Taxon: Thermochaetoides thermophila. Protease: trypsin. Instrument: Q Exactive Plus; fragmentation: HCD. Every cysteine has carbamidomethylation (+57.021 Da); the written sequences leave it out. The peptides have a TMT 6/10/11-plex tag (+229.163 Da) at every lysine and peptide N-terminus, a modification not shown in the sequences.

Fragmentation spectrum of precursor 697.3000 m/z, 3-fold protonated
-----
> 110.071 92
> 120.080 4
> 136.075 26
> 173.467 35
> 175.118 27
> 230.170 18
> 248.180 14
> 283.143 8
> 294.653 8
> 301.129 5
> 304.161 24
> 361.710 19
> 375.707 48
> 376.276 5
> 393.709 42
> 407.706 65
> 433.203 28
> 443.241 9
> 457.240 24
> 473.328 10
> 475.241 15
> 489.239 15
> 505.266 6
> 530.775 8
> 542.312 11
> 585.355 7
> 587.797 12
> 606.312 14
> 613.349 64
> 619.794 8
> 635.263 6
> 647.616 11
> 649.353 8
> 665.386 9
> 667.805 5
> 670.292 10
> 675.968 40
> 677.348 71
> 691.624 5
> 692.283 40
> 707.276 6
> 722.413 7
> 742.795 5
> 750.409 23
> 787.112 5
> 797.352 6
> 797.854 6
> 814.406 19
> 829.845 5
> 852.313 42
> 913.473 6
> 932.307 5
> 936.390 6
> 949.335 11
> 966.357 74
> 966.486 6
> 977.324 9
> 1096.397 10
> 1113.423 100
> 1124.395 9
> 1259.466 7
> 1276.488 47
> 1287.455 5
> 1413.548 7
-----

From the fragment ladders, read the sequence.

The precursor ion at m/z 697.3000 carries charge 3+, so its neutral mass is 2088.878 Da.

y series | from C-terminus | start H2O + H+ (19.018):
y1 175.118: +156.100 = R
y2 304.161: +129.043 = E
y3 433.203: +129.042 = E
y5 635.263: +202.060 = tentatively A + M, or D + S, order unknown
y6 692.283: +57.020 = G
y7 852.313: +160.030 = C(+57.02)
y8 966.357: +114.044 = N
y9 1113.423: +147.066 = F
y10 1276.488: +163.065 = Y
y11 1413.548: +137.060 = H
From the last y ion to the intact peptide (MH+): 676.34 = a gap of unknown composition

b ions, from the N-terminus, starting at a proton (1.007):
b2 505.266: +504.259 = tentatively M(+15.99) + Q, after taking off the terminal +229.16, order unknown
b3 606.312: +101.046 = T
b4 677.348: +71.036 = A
b5 814.406: +137.058 = H

Reading, N- to C-terminus: [gap 504.259]TAHYFNCG[gap 202.060]EER (unresolved stretches are given as masses).

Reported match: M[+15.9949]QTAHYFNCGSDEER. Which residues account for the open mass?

[+229.1629]-M[+15.9949]Q accounts for the 504.259 gap (calc. 504.257).
SD accounts for the 202.060 gap (calc. 202.059).
Its calculated mass is 2088.883 Da, and the precursor gives 2088.878.

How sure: 99%
What each peak is:
110.071  imm(H)
120.080  imm(F)
136.075  imm(Y)
175.118  y1
230.170  whole tag
301.129  int. HY
304.161  y2
407.706  b5(2+)
433.203  y3
489.239  b6(2+)
505.266  b2
542.312  b3-CH4SO
606.312  b3
613.349  b4-CH4SO
619.794  b8(2+)
635.263  y5
649.353  a4
675.968  p-CH4SO(3+)
677.348  b4
691.624  p-NH3(3+)
692.283  y6
707.276  y11(2+)
742.795  y12(2+)
750.409  b5-CH4SO
814.406  b5
852.313  y7
913.473  b6-CH4SO
949.335  y8-NH3
966.357  y8
1096.397  y9-NH3
1113.423  y9
1259.466  y10-NH3
1276.488  y10
1413.548  y11